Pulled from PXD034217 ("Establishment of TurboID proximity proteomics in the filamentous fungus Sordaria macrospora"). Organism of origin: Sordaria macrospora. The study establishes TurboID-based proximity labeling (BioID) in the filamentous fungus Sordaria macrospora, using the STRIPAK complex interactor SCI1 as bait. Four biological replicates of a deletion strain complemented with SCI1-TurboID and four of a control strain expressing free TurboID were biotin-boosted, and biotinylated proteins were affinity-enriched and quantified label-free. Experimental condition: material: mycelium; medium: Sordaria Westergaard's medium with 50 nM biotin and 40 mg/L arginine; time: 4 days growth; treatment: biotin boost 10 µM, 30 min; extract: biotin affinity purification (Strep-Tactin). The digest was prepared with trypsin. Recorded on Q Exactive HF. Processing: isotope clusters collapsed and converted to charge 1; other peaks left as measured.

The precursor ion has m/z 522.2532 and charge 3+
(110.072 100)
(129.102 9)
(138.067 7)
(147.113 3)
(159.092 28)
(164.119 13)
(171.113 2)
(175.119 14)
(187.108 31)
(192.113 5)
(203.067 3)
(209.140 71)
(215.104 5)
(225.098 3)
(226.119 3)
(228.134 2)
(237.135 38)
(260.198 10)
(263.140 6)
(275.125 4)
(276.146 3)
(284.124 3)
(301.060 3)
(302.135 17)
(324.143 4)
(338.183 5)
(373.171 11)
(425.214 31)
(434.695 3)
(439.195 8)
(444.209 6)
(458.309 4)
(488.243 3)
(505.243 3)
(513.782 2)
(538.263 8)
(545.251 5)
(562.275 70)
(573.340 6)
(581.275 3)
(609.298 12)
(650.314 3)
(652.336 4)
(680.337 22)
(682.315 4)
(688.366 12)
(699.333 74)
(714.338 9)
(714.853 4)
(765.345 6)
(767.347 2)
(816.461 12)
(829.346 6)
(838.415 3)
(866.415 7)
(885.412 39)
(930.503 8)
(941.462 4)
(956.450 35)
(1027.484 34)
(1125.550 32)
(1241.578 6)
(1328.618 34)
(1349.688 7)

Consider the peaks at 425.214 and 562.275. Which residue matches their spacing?
The gap equals 137.061 and corresponds to histidine (H), which has a residue mass of 137.059.

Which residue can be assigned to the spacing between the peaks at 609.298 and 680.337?
Observed difference: 71.039. Matching residue: alanine (A). Residue mass: 71.037.

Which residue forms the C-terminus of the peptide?
R = arginine.

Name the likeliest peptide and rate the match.
HVSDVAAWHHSYR - 0.99

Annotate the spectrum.
175.119 = y1 +R, 338.183 = y2 +Y, 425.214 = y3 +S, 562.275 = y4 +H, 699.333 = y5 +H, 885.412 = y6 +W, 956.450 = y7 +A, 1027.484 = y8 +A, 1241.578 = y10 +DV, 1328.618 = y11 +S, 237.135 = b2 +HV, 439.195 = b4 +SD, 538.263 = b5 +V, 609.298 = b6 +A, 680.337 = b7 +A, 866.415 = b8 +W, 545.251 = y4-NH3, 434.695 = y6-NH3++, 505.243 = y8-H2O++, 209.140 = a2, 171.113 = int(VA), 187.108 = int(VS), 203.067 = int(SD), 215.104 = int(DV), 225.098 = int(HS), 275.125 = int(HH), 284.124 = int(VSD-H2O), 302.135 = int(VSD), 373.171 = int(SDVA), 110.072 = immonium H, 159.092 = immonium W

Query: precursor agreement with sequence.
Calculation gives m/z 522.2516, hence an error of +3.0 ppm.

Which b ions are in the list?
b2, b4, b5, b6, b7 and b8.

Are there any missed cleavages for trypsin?
There are none.